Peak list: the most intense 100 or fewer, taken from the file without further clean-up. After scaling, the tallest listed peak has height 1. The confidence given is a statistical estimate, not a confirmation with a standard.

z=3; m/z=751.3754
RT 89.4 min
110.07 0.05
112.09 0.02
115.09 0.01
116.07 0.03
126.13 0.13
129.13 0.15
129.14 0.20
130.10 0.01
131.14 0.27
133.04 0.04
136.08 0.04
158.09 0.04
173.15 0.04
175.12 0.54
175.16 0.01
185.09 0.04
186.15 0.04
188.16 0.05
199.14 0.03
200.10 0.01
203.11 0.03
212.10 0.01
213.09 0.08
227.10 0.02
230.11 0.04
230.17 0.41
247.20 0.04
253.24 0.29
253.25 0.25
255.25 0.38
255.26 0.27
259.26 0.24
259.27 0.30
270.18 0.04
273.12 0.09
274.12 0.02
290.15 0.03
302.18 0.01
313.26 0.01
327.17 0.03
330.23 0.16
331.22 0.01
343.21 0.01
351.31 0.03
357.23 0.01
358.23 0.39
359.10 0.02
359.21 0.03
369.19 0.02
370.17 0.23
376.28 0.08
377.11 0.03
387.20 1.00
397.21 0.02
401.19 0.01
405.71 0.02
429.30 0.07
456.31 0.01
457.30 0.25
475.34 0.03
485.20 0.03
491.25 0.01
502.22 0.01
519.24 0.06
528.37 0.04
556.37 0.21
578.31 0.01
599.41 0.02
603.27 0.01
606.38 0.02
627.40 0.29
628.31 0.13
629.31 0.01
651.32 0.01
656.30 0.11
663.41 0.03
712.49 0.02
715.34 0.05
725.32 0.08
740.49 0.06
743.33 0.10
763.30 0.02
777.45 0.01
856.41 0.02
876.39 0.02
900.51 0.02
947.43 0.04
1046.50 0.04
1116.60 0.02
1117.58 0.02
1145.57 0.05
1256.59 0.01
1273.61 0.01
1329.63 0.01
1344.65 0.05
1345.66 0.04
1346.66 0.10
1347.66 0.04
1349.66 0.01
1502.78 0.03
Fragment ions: 376.28 (y1), 475.34 (y2), 606.38 (y3), 663.41 (y4), 777.45 (y5), 359.21 (b1), 519.24 (b2), 656.30 (b3), 743.33 (b4), 856.41 (b5), 725.32 (b4-H2O), 331.22 (a1), 491.25 (a2), 628.31 (a3), 715.34 (a4), 110.07 (immonium H), 133.04 (immonium C(cam)), 136.08 (immonium Y), 230.17 (whole tag), 126.13 (tag reporter), 129.13 (tag reporter), 129.14 (tag reporter), 131.14 (tag reporter), 629.31 (a3 13C)
Peptide: (+229.16)-EC(+57.02)HSLYTEPENGMVK(+229.16)
Confidence: fairly confident
Mods: a TMT 6/10/11-plex tag on the N-terminus, carbamidomethylation on C2 and a TMT 6/10/11-plex tag on K15
Monoisotopic mass: 2251.1019 Da
Share of listed intensity explained: 24%
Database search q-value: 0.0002
From protein: Uncharacterized protein (MGAL_10B082197, A0A8B6H5M0)
Protein positions: 28-42
Protein's organism: Mytilus galloprovincialis
Residues the ladder does not order: Y6-E10
Looks chimeric with: (+229.16)-QVVAIC(+57.02)TDPDR, 2+, precursor 751.90. Ions: 175.12 (y1), 290.15 (y2), 387.20 (y3), 457.30 (b2), 502.22 (y4), 556.37 (b3), 603.27 (y5), 627.40 (b4), 740.49 (b5), 763.30 (y6), 876.39 (y7), 900.51 (b6), 947.43 (y8), 1046.50 (y9), 1145.57 (y10)

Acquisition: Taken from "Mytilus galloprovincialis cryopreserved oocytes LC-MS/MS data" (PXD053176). This sample is of Mytilus galloprovincialis origin. Experimental condition: material: oocytes; multiplexed conditions: seawater control, DMSO 1.5 M, ethylene glycol 1.5 M, each cryoprotectant with flash freezing or monitored slow freezing; fraction: 3. Proteolysis was carried out with trypsin. Instrument of acquisition: LTQ Orbitrap Elite.